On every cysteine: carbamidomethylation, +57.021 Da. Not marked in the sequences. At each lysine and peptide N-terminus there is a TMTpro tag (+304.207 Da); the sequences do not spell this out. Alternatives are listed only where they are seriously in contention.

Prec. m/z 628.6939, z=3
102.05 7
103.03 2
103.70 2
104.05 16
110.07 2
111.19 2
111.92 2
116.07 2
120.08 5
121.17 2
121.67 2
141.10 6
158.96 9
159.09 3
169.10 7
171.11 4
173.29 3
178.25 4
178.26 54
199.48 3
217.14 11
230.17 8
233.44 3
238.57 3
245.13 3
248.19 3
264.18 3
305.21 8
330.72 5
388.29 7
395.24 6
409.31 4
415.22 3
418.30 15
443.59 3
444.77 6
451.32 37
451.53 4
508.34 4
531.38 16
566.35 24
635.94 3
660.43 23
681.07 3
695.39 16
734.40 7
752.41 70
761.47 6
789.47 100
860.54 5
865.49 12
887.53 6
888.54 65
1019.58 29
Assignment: LIEEVMIGEDK
Chance of being right: 99%
Competing matches: nothing close
Chemical formula: C71[13C]14H144N14[15N]4O26S; Monoisotopic mass: 1883.0571 Da; Mass error: +1.5 ppm; Bond coverage: 10 of 10; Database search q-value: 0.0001; From protein: T-complex protein 1 subunit beta (Cct2, P80314); Residues: 348-358; Precursor neutral mass: 1883.060 Da; Stretches of unproven order: none
Matched peaks: {"E immonium": 102.05, "M immonium": 104.05, "IG internal": 171.11, "MI-28 internal": 217.14, "MI internal": 245.13, "whole tag": 305.21, "b1": 418.30, "y1": 451.32, "b2": 531.38, "y2": 566.35, "b3": 660.43, "y3": 695.39, "y4-18": 734.40, "y4": 752.41, "a4": 761.47, "b4": 789.47, "a5": 860.54, "y5": 865.49, "b5": 888.54, "b6": 1019.58}

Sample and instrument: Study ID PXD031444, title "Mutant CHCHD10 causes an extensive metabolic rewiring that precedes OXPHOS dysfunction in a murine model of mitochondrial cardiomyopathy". Organism of origin: Mus musculus. Conditions of this sample: material: heart. Protease for the digest: trypsin. Instrument: Orbitrap Fusion Lumos (fragmentation by HCD).